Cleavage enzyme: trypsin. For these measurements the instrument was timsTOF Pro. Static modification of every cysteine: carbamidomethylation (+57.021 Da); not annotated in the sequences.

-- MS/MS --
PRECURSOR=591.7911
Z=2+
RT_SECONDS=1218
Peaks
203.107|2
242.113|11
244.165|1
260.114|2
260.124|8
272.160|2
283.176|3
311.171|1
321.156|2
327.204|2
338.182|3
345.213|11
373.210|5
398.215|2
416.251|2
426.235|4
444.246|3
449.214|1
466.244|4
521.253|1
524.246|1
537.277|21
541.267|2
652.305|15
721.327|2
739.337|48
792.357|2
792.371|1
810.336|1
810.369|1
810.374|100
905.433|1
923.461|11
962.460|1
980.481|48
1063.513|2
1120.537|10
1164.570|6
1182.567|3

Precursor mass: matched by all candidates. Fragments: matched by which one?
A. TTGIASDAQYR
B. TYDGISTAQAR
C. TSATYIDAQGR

Option A: TTGIASDAQYR. Matched b and y ions: 13 for A, 1 for B and 3 for C.

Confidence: 99%
Fragment annotation: {"y2": 338.182, "y3": 466.244, "y4": 537.277, "y5": 652.305, "y6": 739.337, "y7": 810.374, "y8": 923.461, "y9": 980.481, "y10²⁺": 541.267, "b2": 203.107, "b3": 260.124, "b4": 373.210, "b5": 444.246, "y2-NH3": 321.156, "y3-NH3": 449.214, "y6-H2O": 721.327, "y7-H2O": 792.357, "y9-H2O": 962.460, "y10-H2O": 1063.513, "b3-H2O": 242.113, "b5-H2O": 426.235, "a4": 345.213, "a5": 416.251, "internal-TGI": 272.160}